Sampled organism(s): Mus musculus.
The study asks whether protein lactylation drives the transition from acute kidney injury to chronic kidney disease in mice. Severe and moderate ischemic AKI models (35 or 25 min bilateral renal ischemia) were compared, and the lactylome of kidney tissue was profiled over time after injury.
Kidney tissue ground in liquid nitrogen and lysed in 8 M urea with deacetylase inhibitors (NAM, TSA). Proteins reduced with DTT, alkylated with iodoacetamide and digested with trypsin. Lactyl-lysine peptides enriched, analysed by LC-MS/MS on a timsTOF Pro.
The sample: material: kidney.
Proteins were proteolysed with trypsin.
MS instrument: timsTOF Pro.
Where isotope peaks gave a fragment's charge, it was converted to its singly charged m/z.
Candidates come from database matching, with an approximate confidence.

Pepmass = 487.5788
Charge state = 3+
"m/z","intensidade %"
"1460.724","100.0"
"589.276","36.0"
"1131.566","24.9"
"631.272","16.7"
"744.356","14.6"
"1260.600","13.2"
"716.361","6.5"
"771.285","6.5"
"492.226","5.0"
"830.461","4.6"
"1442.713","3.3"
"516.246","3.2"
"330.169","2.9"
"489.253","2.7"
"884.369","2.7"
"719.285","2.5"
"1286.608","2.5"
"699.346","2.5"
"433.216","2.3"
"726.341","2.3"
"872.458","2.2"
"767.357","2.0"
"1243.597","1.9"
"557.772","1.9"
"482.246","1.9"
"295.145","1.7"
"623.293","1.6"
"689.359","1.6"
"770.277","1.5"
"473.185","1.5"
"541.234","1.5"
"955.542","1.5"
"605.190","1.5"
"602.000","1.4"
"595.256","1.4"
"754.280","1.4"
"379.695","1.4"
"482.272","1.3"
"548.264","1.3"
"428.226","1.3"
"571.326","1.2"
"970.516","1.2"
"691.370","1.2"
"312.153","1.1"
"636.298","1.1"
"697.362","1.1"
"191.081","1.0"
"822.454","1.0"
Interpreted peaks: 295.145 -> y5^2+; 312.153 -> b2-H2O; 330.169 -> b2; 492.226 -> y4; 516.246 -> b3; 557.772 -> y9-NH3^2+; 589.276 -> y5; 631.272 -> b4; 716.361 -> a5; 726.341 -> b5-H2O; 744.356 -> b5; 830.461 -> y7; 872.458 -> b6; 1131.566 -> y9; 1243.597 -> y10-NH3; 1260.600 -> y10; 1286.608 -> b10; 1460.724 -> precursor
Candidates, best first:
1. K[+72.0211]EWDLKPMADR - 70%